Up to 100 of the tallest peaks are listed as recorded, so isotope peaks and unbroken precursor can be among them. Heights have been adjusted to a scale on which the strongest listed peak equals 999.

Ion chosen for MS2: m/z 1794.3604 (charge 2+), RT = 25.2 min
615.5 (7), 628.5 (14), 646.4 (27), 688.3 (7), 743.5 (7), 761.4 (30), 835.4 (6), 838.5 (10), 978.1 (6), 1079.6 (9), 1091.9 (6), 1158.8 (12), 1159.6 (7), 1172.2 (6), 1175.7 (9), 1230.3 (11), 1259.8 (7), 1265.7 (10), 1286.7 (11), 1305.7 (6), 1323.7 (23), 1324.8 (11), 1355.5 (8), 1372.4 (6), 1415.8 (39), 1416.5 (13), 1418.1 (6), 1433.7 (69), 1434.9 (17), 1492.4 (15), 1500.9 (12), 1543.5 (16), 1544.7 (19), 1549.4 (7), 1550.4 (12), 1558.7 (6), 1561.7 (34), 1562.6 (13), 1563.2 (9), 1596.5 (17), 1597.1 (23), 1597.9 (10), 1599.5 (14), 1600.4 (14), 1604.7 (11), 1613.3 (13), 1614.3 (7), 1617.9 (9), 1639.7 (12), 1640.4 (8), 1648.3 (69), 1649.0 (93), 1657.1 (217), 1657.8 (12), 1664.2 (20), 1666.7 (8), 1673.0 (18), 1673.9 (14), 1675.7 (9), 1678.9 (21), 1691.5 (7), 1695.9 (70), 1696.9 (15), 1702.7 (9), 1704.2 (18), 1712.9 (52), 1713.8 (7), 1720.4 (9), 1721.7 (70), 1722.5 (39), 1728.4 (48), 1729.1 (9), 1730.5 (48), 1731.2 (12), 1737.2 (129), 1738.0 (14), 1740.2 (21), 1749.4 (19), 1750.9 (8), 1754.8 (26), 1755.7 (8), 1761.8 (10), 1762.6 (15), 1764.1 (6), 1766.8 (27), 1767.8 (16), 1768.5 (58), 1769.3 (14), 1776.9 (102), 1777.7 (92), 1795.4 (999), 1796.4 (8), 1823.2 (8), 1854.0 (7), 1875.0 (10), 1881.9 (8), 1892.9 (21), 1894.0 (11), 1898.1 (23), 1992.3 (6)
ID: DVMQNHLLQMLC(cam)LVAMEKPASTNSDDVRDEK 90%
Modifications: carbamidomethylation on C12; Chemical formula: C148H247N43O52S4; Intensity explained: 27%; Source protein: Glucose-6-phosphate 1-dehydrogenase (G6PD, P11413); Location: 258-288; Order not shown by the fragments: V2-L7, L8-Q9, M10-L11, C12-V14, P19-A20, S21-D25, V27-D29
What each peak is: 646.4 y5, 761.4 y6, 1265.7 y11, 1433.7 y13, 1561.7 y14, 1892.9 y17, 1737.2 y30 2+, 838.5 b7, 1079.6 b9, 1323.7 b11, 1695.9 b14, 1766.8 b15, 1898.1 b16, 1657.1 b29 2+, 1721.7 b30 2+, 743.5 y6-H2O, 1544.7 y14-NH3, 1305.7 b11-H2O, 1678.9 b14-NH3, 1324.8 b11 isotope, 1562.6 y14 isotope, 1696.9 b14 isotope, 1767.8 b15 isotope, 1894.0 y17 isotope

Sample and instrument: This sample is of Homo sapiens origin. Experimental condition: strain: HEK293T; material: Flag-immunopurified G6PD from cells; genotype: wild-type G6PD; extract: in-gel trypsin digest of G6PD band. Proteolytic enzyme: trypsin. Acquired on LTQ Orbitrap with CID. The fragment scans are low resolution (about ±0.5 m/z).